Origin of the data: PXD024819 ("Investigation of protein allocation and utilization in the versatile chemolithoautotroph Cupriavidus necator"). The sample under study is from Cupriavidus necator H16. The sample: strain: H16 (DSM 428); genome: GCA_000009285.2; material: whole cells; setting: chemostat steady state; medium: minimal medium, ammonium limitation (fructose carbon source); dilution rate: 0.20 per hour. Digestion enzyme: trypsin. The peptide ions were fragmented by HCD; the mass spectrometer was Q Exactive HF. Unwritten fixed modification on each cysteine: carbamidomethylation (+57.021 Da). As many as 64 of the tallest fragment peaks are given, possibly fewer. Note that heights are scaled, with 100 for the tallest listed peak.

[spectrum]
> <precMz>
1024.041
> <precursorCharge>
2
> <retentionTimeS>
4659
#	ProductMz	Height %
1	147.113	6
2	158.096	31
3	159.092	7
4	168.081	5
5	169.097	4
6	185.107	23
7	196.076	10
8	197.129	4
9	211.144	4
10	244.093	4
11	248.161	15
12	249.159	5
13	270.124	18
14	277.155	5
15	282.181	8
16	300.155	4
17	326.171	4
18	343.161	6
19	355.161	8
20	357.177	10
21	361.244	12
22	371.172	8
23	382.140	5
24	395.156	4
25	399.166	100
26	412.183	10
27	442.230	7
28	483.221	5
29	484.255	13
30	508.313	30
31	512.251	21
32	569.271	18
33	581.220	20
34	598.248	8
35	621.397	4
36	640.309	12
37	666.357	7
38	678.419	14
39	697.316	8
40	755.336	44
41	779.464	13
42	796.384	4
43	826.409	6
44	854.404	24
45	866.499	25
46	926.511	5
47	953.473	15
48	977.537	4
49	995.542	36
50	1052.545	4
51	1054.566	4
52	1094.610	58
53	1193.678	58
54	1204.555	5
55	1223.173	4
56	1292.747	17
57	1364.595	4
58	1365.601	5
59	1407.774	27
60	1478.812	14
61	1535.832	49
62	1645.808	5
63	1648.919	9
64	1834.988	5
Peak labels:
| m/z | ion |
|---|---|
| 147.113 | y1 |
| 159.092 | imm. W |
| 185.107 | a1 |
| 244.093 | internal GAD |
| 248.161 | y2 |
| 270.124 | b2 |
| 300.155 | internal GEI |
| 343.161 | internal GADV |
| 357.177 | internal GEIG |
| 361.244 | y3 |
| 371.172 | a3 |
| 399.166 | b3 |
| 484.255 | a4 |
| 508.313 | y4 |
| 512.251 | b4 |
| 569.271 | b5 |
| 621.397 | y5 |
| 640.309 | b6 |
| 678.419 | y6 |
| 755.336 | b7 |
| 779.464 | y7 |
| 826.409 | a8 |
| 854.404 | b8 |
| 866.499 | y8 |
| 953.473 | b9 |
| 977.537 | y9-H2O |
| 995.542 | y9 |
| 1052.545 | b10 |
| 1094.610 | y10 |
| 1193.678 | y11 |
| 1292.747 | y12 |
| 1407.774 | y13 |
| 1478.812 | y14 |
| 1535.832 | y15 |
| 1648.919 | y16 |
| 1834.988 | y18 |
Proposed peptide: (+26)-WGEIGADVVVESTGIFLTK, 90%
Mods: an acetaldehyde adduct on the N-terminus | Calculated mass: 2046.0674 Da | Matched intensity: 79% | Bond coverage: 18 of 18 | Source protein: Glyceraldehyde-3-phosphate dehydrogenase (gapA, Q0K700) | Position in protein: 86-104 | Observed mass: 2046.067 Da